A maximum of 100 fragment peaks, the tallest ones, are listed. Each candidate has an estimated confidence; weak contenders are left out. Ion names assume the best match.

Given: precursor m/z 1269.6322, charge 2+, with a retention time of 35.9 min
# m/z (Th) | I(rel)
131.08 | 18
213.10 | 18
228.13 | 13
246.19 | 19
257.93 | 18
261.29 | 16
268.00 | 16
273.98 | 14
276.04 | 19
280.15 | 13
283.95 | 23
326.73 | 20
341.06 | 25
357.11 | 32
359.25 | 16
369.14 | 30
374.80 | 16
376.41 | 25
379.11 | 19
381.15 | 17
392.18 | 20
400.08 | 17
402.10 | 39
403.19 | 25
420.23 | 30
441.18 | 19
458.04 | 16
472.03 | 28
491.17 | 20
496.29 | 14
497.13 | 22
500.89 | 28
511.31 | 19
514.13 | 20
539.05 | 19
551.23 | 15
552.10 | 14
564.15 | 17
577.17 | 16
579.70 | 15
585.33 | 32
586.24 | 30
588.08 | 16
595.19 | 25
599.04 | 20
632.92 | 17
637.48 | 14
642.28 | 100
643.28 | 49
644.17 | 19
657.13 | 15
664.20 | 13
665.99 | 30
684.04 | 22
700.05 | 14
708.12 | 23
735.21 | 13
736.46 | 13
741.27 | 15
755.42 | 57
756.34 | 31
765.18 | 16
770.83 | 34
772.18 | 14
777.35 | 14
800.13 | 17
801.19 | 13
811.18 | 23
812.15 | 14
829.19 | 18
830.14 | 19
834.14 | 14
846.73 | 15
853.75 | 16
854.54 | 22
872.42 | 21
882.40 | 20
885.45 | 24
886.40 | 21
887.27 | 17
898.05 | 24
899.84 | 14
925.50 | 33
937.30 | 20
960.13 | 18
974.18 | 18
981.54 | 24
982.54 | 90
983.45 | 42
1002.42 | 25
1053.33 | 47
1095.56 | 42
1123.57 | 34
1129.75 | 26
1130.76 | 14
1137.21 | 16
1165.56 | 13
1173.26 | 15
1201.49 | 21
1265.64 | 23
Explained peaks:
ion	m/z
y2-H2O	228.13
y2	246.19
b2-H2O	257.93
b2	276.04
y3-H2O	357.11
b4-H2O	402.10
b4	420.23
a5	491.17
y5	585.33
y6	642.28
y6 iso1	643.28
y14 2+	684.04
y7	755.42
y7 iso1	756.34
b7-H2O	811.18
b7-H2O iso1	812.15
b7	829.19
y8	854.54
y9	925.50
y10	982.54
y10 iso1	983.45
y11	1095.56
y13	1265.64
Top candidate: C[Carbamidomethyl]DGSVM[Oxidation]YSQGATGLIGAVLGPIEVK
Assignment confidence: confident, 99%
Next best: none found
Precursor mass error: -0.3 ppm
Intensity explained: 35%
Bonds covered: 13 of 24
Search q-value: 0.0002
Taxon: Drosophila melanogaster
Precursor neutral mass: 2537.250 Da
Order taken from the database: C1-D2, G3-S4, V5-Y7, S8-A11, G13-L14, P21-E23, V24-K25

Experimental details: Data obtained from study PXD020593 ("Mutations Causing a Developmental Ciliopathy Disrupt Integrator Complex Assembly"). Species in the dataset: Drosophila melanogaster and Homo sapiens. Proteins were cut into peptides with trypsin. MS/MS acquired on Orbitrap Fusion. Low-resolution MS/MS; allow 0.5 m/z on fragment masses.